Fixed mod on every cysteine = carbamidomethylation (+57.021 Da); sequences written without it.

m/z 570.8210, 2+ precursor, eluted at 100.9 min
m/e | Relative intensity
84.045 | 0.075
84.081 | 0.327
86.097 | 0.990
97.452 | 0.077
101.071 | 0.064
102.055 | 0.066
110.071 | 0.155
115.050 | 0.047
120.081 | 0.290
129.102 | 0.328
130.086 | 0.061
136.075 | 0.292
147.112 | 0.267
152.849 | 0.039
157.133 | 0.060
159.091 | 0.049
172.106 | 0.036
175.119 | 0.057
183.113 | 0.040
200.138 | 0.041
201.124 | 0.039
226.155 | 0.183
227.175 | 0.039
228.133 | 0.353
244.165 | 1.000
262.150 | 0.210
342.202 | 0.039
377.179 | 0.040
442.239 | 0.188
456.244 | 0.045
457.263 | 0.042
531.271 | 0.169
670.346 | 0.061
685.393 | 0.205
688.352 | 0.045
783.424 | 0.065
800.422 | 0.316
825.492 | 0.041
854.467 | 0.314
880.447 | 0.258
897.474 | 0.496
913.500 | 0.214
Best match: (+43.01)-ALLDIGRDPK (strong, 85%) / none of these (very weak, 15%)
Modifications: carbamylation on the N-terminus
Theoretical neutral mass: 1139.6299 Da
Precursor error: -2.1 ppm
Intensity explained: 70%
Bond coverage: 6 of 9
Precursor neutral mass: 1139.627 Da
Peaks accounted for: {"y2": 244.165, "imm. L/I": 86.097, "b8": 897.474, "b2": 228.133, "y1-H2O": 129.102, "imm. K-NH3": 84.081, "y7": 800.422, "y1": 147.112, "b8-NH3": 880.447, "y8": 913.500, "y6": 685.393, "int. DIGR": 442.239, "y2-H2O": 226.155, "y1-NH3": 130.086, "b1": 115.050, "b4": 456.244, "a2": 200.138, "int. LL": 227.175, "int. LLD": 342.202}

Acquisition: The proteins were cleaved with trypsin. Instrument for these spectra: Q Exactive Plus.